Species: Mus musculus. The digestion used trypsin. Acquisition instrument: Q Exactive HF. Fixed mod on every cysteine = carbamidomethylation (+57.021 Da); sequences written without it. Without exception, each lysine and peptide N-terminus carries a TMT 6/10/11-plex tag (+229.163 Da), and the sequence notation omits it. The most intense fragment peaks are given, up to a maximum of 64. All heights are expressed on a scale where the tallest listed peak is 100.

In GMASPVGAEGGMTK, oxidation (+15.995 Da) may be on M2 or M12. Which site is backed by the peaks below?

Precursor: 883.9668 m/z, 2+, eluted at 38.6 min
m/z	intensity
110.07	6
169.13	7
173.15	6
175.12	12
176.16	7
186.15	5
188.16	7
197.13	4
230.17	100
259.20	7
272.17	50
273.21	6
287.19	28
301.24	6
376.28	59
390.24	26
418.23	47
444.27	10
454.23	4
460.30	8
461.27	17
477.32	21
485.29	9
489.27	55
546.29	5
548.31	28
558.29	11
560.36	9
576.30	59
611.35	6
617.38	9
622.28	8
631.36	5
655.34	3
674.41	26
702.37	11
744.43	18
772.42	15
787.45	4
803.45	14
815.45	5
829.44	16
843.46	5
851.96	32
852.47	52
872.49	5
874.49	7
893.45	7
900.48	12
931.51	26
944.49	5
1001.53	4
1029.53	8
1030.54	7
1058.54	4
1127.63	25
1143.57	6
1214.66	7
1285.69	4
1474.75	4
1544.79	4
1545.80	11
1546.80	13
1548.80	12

Compatible with b2 at 418.23, b3 at 489.27 and b4 at 576.30: M12. Not compatible: M2. The modification lies on M12, hence GMASPVGAEGGM[Oxidation]TK.

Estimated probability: 99%
Ions assigned:
m/z 230.17: intact tag
m/z 376.28: y1
m/z 576.30: b4
m/z 489.27: b3
m/z 852.47: precursor-CH4SO 2+ iso1
m/z 418.23: b2
m/z 851.96: precursor-CH4SO 2+
m/z 287.19: b1
m/z 548.31: a4
m/z 674.41: y5-CH4SO
m/z 931.51: y8-CH4SO
m/z 390.24: a2
m/z 1127.63: y10-CH4SO
m/z 477.32: y2
m/z 744.43: a6
m/z 461.27: a3
m/z 829.44: b7
m/z 772.42: b6
m/z 803.45: y6-CH4SO
m/z 900.48: b8
m/z 558.29: b4-H2O
m/z 560.36: y3-CH4SO
m/z 617.38: y4-CH4SO
m/z 1029.53: b9
m/z 460.30: y2-NH3
m/z 1214.66: y11-CH4SO
m/z 259.20: a1
m/z 874.49: y7-CH4SO
m/z 1143.57: b11
m/z 872.49: a8
m/z 1001.53: a9
m/z 1285.69: y12-CH4SO
m/z 454.23: internal PVGAE
m/z 655.34: b5-H2O